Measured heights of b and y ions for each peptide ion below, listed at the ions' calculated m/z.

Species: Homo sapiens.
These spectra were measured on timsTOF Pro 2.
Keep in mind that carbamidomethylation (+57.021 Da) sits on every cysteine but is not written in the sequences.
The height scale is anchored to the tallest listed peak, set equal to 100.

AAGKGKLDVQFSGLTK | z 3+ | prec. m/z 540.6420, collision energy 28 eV
326.687	57% "y6++"
371.216	16% "b8++"
484.780	56% "b10++"
505.298	100% "y5+"
630.341	66% "b13++"
646.864	76% "y12++"
652.366	81% "y6+"
739.422	39% "y14++"
741.425	14% "b8+"
780.425	41% "y7+"
879.493	14% "y8+"

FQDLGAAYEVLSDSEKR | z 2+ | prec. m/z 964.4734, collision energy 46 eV
276.134	34% "b2+"
303.214	37% "y2+"
391.161	68% "b3+"
432.257	15% "y3+"
504.245	63% "b4+"
519.289	48% "y4+"
561.267	68% "b5+"
632.304	55% "b6+"
634.315	100% "y5+"
703.341	42% "b7+"
721.348	32% "y6+"
834.432	95% "y7+"
866.404	43% "b8+"
933.500	68% "y8+"
995.447	63% "b9+"
1062.543	15% "y9+"
1094.515	15% "b10+"
1225.606	58% "y10+"
1296.643	20% "y11+"
1367.680	15% "y12+"
1424.702	15% "y13+"
1652.813	15% "y15+"

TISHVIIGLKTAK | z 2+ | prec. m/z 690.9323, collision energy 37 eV
218.150	100% "y2+"
319.198	75% "y3+"
439.230	51% "b4+"
447.293	82% "y4+"
538.298	74% "b5+"
560.377	13% "y5+"
617.398	79% "y6+"
651.382	65% "b6+"
730.482	61% "y7+"
764.466	13% "b7+"
821.488	36% "b8+"
843.566	71% "y8+"
934.572	55% "b9+"
942.635	62% "y9+"
1079.693	13% "y10+"
1166.726	77% "y11+"

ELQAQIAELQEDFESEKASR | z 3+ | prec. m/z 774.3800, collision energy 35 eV
333.188	12% "y3+"
371.193	64% "b3+"
570.288	13% "b5+"
663.302	55% "y11++"
677.358	26% "y6+"
754.409	14% "b7+"
806.400	50% "y7+"
819.884	55% "y14++"
876.426	77% "y15++"
883.452	100% "b8+"
940.455	29% "y16++"
953.469	30% "y8+"
1040.003	47% "y18++"
1124.595	55% "b10+"
1197.538	42% "y10+"
1325.597	12% "y11+"

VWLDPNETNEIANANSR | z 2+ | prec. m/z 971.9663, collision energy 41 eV
262.151	20% "y2+"
286.155	100% "b2+"
376.194	95% "y3+"
399.239	27% "b3+"
447.231	23% "y4+"
514.266	53% "b4+"
561.274	15% "y5+"
611.319	38% "b5+"
632.311	67% "y6+"
745.395	20% "y7+"
854.404	17% "b7+"
874.438	20% "y8+"
955.452	11% "b8+"
988.481	22% "y9+"
1089.528	27% "y10+"
1198.537	39% "b10+"
1218.571	29% "y11+"
1311.622	17% "b11+"
1382.659	21% "b12+"
1429.667	34% "y13+"
1496.702	17% "b13+"
1544.694	10% "y14+"
1657.778	17% "y15+"

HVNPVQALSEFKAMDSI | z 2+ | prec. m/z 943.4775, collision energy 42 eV
351.178	93% "b3+"
465.201	70% "y4+"
536.238	30% "y5+"
547.299	60% "b5+"
664.333	100% "y6+"
675.357	28% "b6+"
746.394	26% "b7+"
859.478	26% "b8+"
946.510	23% "b9+"
1140.561	30% "y10+"
1211.598	58% "y11+"
1421.754	26% "b13+"
1438.725	23% "y13+"
1649.820	28% "y15+"

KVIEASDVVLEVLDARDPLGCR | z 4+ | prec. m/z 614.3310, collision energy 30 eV
437.222	9% "y7++"
472.740	77% "y8++"
541.334	18% "b5+"
586.796	11% "y10++"
602.308	93% "y5+"
628.366	31% "b6+"
636.330	100% "y11++"
698.408	20% "b13++"
700.851	41% "y12++"
743.393	49% "b7+"
757.393	91% "y13++"
806.927	45% "y14++"
842.462	25% "b8+"
856.462	56% "y15++"
941.530	9% "b9+"
1054.614	21% "b10+"
1183.657	19% "b11+"